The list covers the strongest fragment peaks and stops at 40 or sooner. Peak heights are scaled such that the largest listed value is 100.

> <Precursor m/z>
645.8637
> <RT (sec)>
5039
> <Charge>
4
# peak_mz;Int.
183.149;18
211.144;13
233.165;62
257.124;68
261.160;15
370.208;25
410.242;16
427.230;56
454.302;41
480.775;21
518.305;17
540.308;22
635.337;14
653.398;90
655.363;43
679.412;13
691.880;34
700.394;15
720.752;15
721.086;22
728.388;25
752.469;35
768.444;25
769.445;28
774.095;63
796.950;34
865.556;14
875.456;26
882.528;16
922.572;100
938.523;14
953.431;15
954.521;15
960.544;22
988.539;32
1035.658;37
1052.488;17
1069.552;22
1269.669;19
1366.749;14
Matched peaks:
233.165  a2
261.160  b2
518.305  y4
635.337  y10^2
655.363  y5
691.880  y11^2
720.752  y19^3
721.086  y19^3 isotope
768.444  y6
774.095  y20^3
796.950  y13^2
875.456  b8
954.521  y7
960.544  a9
988.539  b9
1069.552  y8
1269.669  y10
Call: FLC(cam)ALGRGIPILSLDWLHQSRK
Confidence: 99%
Elemental formula: C118H190N34O29S
Monoisotopic mass: 2579.4159 Da
Mass error: +3.8 ppm
Matched intensity: 40%
Bonds covered: 11 of 21
Species: Homo sapiens
Measured neutral mass: 2579.426 Da
Order not fixed by the main ion series: F1-L2, A4-G8, P10-I11, S13-L14, Q19-K22

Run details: The sample is from Homo sapiens. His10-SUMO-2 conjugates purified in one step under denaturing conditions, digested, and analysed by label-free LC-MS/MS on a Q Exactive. Experimental condition: strain: U2OS; treatment: hydroxyurea; time: 24 h; extract: His10-SUMO-2 conjugate purification (denaturing). Digestion of the proteins employed trypsin. Fragmentation | HCD.